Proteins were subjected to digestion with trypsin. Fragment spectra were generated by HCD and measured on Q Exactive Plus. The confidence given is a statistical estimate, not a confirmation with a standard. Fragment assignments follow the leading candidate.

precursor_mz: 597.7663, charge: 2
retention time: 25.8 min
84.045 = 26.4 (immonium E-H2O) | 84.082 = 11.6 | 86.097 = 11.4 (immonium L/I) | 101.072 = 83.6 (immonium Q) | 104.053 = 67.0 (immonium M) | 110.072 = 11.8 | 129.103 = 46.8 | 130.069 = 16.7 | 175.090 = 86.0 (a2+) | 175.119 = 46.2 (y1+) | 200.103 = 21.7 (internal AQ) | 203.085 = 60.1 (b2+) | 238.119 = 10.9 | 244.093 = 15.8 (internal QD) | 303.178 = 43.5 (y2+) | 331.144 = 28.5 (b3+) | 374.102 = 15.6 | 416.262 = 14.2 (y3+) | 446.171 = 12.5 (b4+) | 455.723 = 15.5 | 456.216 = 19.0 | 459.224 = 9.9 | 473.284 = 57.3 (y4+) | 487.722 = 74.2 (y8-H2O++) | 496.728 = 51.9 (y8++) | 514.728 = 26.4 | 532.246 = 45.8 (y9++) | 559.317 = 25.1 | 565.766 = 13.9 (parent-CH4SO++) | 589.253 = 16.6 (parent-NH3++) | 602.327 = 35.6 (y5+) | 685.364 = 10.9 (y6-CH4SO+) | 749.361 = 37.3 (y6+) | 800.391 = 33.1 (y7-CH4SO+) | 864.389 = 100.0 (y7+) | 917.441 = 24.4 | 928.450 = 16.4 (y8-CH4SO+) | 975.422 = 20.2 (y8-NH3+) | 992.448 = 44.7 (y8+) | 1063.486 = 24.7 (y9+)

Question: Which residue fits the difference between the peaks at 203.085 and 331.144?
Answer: Spacing 128.059 -> glutamine (Q), residue mass 128.059.

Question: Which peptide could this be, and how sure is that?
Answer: MAQDM[+15.9949]EGLQR
Assignment confidence: very strong, 99%
Could also be: none close

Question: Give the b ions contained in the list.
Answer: b2, b3 and b4.

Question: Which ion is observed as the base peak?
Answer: m/z 864.389 is y7+: the last 7 residues (DMEGLQR), charge 1+.

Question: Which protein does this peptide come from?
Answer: Stromal interaction molecule homolog (Stim, P83094), residues 324 to 333 (other genes whose proteins hold it: 2).

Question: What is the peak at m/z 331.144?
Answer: That peak, m/z 331.144, is b3+: the first 3 residues (MAQ), charge 1+.